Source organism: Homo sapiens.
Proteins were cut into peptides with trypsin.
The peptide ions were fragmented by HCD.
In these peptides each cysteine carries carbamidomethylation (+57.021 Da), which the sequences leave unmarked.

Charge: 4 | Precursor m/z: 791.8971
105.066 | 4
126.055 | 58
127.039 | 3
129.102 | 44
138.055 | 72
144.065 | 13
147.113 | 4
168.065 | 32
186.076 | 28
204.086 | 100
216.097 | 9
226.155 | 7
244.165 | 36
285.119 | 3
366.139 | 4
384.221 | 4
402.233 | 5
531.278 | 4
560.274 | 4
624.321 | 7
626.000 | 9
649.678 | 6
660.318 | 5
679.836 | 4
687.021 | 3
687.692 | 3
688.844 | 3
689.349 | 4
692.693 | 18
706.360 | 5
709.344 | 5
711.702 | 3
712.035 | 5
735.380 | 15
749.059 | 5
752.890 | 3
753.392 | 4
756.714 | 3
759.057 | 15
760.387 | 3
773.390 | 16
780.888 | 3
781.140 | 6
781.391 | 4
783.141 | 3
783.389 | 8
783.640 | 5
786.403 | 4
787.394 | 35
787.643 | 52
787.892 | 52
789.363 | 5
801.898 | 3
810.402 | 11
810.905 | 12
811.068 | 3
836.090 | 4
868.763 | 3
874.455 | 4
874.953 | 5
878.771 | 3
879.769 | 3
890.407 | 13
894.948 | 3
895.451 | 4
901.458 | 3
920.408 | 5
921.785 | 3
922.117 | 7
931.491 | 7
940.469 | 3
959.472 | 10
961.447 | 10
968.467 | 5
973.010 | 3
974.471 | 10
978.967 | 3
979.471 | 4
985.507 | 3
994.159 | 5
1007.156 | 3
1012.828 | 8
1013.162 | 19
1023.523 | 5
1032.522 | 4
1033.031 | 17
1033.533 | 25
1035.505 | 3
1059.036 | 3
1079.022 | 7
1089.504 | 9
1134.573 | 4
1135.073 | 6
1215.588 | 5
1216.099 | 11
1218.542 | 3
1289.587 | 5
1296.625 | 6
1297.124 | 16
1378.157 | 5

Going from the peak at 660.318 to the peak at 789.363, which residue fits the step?
The spacing comes out at 129.045. That corresponds to glutamate (E), residue mass 129.043.

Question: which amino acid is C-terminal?
Residue: lysine (K).

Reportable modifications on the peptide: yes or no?
No, there is none to report.

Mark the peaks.
147.11 -> y1 +K, 244.17 -> y2 +P, 402.23 -> y4 +GT, 531.28 -> y5 +E, 660.32 -> y6 +E, 789.36 -> y7 +E, 890.41 -> y8 +T, 961.45 -> y9 +A, 1089.50 -> y11 +GA, 1218.54 -> y12 +E, 1289.59 -> y13 +A, 709.34 -> y14^2+ +K, 773.39 -> y15^2+ +K, 894.95 -> y17^2+ +KD, 959.47 -> y18^2+ +E, 1023.52 -> y19^2+ +K, 1059.04 -> y20^2+ +A, 706.36 -> y20^3+, 749.06 -> y21^3+ +K, 901.46 -> y25^3+, 1012.83 -> y28^3+ +GYN, 920.41 -> b8, 560.27 -> b10^2+ +KA, 624.32 -> b11^2+ +K, 688.84 -> b12^2+ +E, 752.89 -> b13^2+ +K, 810.40 -> b14^2+ +D, 874.46 -> b15^2+ +K, 626.00 -> b16^3+ +K, 649.68 -> b17^3+ +A, 692.69 -> b18^3+ +E, 711.70 -> b19^3+ +G, 735.38 -> b20^3+ +A, 759.06 -> b21^3+ +A, 878.77 -> b24^3+ +TEE, 921.79 -> b25^3+ +E, 974.47 -> b27^3+ +GT, 129.10 -> y1-H2O, 226.16 -> y2-H2O, 384.22 -> y4-H2O, 679.84 -> b12-H2O^2+, 801.90 -> b14-NH3^2+, 787.39 -> parent-H2O^4+, 787.64 -> parent-NH3^4+, 689.35 -> b12^2+ isotope, 712.04 -> b19^3+ isotope, 753.39 -> b13^2+ isotope, 787.89 -> parent-NH3^4+ isotope, 810.91 -> b14^2+ isotope, 874.95 -> b15^2+ isotope, 895.45 -> y17^2+ isotope, 922.12 -> b25^3+ isotope, 1013.16 -> y28^3+ isotope

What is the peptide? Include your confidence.
- KGYNVNDEKAKEKDKKAEGAATEEEGTPK	0.99

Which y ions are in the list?
y1, y2, y4, y5, y6, y7, y8, y9, y11, y12, y13, y14, y15, y17, y18, y19, y20, y21, y25 and y28.